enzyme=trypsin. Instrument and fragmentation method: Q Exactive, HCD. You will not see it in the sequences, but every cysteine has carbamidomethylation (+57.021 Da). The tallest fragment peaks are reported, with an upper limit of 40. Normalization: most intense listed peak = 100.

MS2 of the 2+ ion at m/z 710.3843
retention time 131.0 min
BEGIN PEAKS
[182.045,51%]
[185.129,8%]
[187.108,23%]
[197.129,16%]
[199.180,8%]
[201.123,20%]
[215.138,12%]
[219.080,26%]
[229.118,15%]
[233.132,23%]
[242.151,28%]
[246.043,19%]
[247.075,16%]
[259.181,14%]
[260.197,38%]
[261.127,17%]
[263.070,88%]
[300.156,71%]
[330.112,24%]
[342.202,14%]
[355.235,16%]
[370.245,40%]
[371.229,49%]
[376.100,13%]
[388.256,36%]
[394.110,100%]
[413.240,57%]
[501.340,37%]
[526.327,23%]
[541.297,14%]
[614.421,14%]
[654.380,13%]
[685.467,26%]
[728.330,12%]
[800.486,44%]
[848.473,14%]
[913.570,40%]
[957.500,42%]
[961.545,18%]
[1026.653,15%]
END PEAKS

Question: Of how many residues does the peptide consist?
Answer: A total of 12 residues.

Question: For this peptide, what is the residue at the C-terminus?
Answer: K = lysine.

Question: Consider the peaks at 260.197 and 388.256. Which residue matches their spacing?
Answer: A gap of 128.059 fits glutamine (Q), residue mass 128.059.

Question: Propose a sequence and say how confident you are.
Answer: DM(+15.99)MLLDALIQLK
Est. probability: 90%
Not ruled out: DMM(+15.99)LLDALIQLK, 10%
Too few site-determining ions to place the modification firmly.

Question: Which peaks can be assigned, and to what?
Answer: {"185.129": "internal AL", "201.123": "internal LD-CO", "229.118": "internal LD", "242.151": "internal IQ", "260.197": "y2", "263.070": "b2", "300.156": "internal LDA", "330.112": "b3-CH4SO", "342.202": "internal LLD", "355.235": "internal LIQ", "370.245": "y3-H2O", "371.229": "y3-NH3", "376.100": "b3-H2O", "388.256": "y3", "394.110": "b3", "413.240": "internal LLDA", "501.340": "y4", "614.421": "y5", "685.467": "y6", "800.486": "y7", "913.570": "y8", "1026.653": "y9"}

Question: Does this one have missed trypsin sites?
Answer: No missed cleavages.

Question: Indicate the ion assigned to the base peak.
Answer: m/z 394.110 is b3: the first 3 residues (DMM), charge 1+.